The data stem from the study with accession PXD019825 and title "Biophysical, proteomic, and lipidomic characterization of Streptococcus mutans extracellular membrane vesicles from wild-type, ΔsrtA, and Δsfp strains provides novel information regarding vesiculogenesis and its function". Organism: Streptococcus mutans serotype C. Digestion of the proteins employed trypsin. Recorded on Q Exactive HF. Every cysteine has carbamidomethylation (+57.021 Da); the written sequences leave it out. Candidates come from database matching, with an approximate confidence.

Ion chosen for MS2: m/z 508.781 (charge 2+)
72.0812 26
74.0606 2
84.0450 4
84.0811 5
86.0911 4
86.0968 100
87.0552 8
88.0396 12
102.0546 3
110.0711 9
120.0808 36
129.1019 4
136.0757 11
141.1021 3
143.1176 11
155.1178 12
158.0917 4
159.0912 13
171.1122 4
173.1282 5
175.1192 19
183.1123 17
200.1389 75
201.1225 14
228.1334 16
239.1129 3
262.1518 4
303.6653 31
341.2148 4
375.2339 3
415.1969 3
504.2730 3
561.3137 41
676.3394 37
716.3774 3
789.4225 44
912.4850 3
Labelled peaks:
- L/I immonium, 86.0968
- a2, 200.1389
- y6, 789.4225
- y4, 561.3137
- y5, 676.3394
- y1, 175.1192
- internal LS-H2O, 183.1123
- b2, 228.1334
- internal LS, 201.1225
- W immonium, 159.0912
- D immonium, 88.0396
- a1, 87.0552
- internal LS-CO, 173.1282
- y2, 262.1518
- y1-NH3, 158.0917
- b3, 341.2148
- y3, 375.2339
- internal LDW, 415.1969
Candidate sequences:
1. NLLDWLSR [near certain, 99%]
Mods: none; Chemical formula: C46H73N13O13; Monoisotopic mass: 1015.5451 Da; Intensity explained: 70%; Organism: Streptococcus mutans; Observed mass: 1015.547 Da; Order not shown by the fragments: N1-L2